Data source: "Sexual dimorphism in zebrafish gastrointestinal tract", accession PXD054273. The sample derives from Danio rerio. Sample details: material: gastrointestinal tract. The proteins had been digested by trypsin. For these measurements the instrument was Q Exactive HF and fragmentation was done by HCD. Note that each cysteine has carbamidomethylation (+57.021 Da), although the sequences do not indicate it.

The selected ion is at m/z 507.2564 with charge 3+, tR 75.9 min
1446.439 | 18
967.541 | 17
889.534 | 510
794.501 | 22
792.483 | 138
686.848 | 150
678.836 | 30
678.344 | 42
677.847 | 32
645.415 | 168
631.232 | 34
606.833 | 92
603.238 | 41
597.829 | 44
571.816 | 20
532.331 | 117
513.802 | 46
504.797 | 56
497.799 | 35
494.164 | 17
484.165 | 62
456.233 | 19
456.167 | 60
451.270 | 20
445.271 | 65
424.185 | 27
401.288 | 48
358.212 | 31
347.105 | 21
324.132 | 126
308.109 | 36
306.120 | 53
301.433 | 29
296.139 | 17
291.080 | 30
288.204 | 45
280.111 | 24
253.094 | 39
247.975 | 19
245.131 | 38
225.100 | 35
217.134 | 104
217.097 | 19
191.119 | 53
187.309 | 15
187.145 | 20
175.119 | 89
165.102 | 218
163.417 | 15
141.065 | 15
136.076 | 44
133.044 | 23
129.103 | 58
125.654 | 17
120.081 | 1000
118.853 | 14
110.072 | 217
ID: FCADHPFLMLIR [99%]
PTMs: only the fixed ones | Monoisotopic mass: 1518.7476 Da | Error: -0.1 ppm | Matched intensity: 78% | Bonds covered: 10 of 11 | Protein: Serpin B6 (serpinb1l3, Q7T309) | Location: 353-364 | Organism: Danio rerio | Stretches of unproven order: A3-D4
Peak assignments:
| m/z | ion |
|---|---|
| 110.072 | H immonium |
| 120.081 | F immonium |
| 133.044 | C(cam) immonium |
| 175.119 | y1 |
| 217.134 | int(PF-CO) |
| 225.100 | int(DH-CO) |
| 245.131 | int(PF) |
| 253.094 | int(DH) |
| 280.111 | a2 |
| 288.204 | y2 |
| 308.109 | b2 |
| 324.132 | int(ADH) |
| 347.105 | int(CAD) |
| 358.212 | int(PFL) |
| 401.288 | y3 |
| 445.271 | y7²⁺ |
| 484.165 | int(CADH) |
| 513.802 | y8²⁺ |
| 532.331 | y4 |
| 597.829 | y10-H2O²⁺ |
| 603.238 | a5 |
| 606.833 | y10²⁺ |
| 631.232 | b5 |
| 645.415 | y5 |
| 677.847 | y11-H2O²⁺ |
| 678.344 | y11-H2O²⁺ iso1 |
| 686.848 | y11²⁺ |
| 792.483 | y6 |
| 889.534 | y7 |